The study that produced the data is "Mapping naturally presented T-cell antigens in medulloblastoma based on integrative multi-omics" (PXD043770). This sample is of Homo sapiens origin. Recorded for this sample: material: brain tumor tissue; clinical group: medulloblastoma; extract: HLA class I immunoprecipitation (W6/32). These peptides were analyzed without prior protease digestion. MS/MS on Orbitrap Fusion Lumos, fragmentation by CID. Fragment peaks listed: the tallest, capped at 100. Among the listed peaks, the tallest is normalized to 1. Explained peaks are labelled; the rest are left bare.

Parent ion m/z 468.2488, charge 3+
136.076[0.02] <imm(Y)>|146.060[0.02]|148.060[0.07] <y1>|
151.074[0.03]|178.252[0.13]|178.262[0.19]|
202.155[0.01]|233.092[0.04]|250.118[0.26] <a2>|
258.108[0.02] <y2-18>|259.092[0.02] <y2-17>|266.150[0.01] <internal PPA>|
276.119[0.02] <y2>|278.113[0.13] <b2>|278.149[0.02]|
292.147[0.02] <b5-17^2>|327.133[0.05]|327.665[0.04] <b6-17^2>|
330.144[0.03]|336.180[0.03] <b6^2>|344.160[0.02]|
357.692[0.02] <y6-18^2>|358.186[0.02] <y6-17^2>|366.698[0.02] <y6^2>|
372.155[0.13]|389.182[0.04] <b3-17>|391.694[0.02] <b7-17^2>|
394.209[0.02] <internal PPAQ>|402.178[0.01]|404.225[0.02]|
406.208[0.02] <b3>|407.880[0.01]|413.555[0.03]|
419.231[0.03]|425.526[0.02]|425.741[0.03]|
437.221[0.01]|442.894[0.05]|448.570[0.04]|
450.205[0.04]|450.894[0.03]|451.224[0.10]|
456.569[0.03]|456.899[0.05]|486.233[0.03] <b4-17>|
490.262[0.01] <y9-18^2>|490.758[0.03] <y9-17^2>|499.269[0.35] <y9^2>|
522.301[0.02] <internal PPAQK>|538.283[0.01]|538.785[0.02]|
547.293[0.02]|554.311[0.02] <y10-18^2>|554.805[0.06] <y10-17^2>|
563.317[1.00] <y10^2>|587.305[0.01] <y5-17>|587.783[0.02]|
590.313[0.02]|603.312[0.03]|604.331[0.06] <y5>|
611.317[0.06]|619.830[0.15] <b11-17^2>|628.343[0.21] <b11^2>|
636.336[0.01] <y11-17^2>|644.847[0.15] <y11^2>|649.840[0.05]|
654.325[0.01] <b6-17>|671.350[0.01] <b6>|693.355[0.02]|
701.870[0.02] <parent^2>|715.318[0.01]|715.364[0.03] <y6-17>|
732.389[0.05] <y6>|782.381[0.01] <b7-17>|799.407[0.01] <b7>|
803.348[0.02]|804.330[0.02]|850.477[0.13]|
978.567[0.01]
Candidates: {"NYKPPAQKSIQE": 0.99}
Mods: none | Molecular formula: C62H99N17O20 | Matched intensity: 66% | Bonds covered: 7 of 11 | From protein: Rho GDP-dissociation inhibitor 1 (ARHGDIA, P52565) | Position in protein: 26-37 | Taxon: Homo sapiens | Order not shown by the fragments: P4-A6, K8-I10